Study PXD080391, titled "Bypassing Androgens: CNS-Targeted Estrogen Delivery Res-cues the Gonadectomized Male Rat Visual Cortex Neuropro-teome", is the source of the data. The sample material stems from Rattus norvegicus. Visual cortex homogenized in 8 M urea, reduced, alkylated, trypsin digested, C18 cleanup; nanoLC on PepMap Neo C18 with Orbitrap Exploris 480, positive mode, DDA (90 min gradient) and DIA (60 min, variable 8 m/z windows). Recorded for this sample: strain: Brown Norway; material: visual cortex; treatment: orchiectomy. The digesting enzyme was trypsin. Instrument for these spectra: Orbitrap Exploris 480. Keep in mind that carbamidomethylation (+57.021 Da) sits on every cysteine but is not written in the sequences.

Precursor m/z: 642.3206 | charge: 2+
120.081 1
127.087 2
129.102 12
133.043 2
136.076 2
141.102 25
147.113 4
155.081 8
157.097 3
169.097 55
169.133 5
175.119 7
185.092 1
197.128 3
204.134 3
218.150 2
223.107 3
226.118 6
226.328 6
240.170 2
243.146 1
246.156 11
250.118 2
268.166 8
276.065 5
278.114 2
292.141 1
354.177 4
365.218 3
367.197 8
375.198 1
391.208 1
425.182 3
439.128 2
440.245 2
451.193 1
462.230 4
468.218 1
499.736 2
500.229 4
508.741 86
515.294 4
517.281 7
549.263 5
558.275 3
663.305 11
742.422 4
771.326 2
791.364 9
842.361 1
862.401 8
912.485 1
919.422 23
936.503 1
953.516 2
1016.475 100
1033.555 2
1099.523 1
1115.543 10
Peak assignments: {"int. PG-CO": 127.087, "a2": 141.102, "int. PG": 155.081, "b2": 169.097, "int. PV-CO": 169.133, "y1": 175.119, "int. PV": 197.128, "int. PGA": 226.118, "a3": 240.170, "y2": 246.156, "b3": 268.166, "int. PGAQ": 354.177, "b4": 365.218, "y3": 375.198, "y4": 462.230, "int. PGAQN": 468.218, "y10-H2O++": 499.736, "y10-NH3++": 500.229, "y10++": 508.741, "y5": 549.263, "y11++": 558.275, "y6": 663.305, "y7": 791.364, "y8": 862.401, "y9": 919.422, "y10": 1016.475, "y11": 1115.543}
Peptide matches: {"APVPGAQNSSEAR": 0.99}
Modified residues: none
Calculated mass: 1282.6266 Da
Intensity explained: 81%
Bonds covered: 11 of 12
Protein: Stomatin-like protein 2, mitochondrial (Stoml2, Q4FZT0)
Location: 322-334
Observed mass: 1282.627 Da
Order not fixed by the main ion series: A1-P2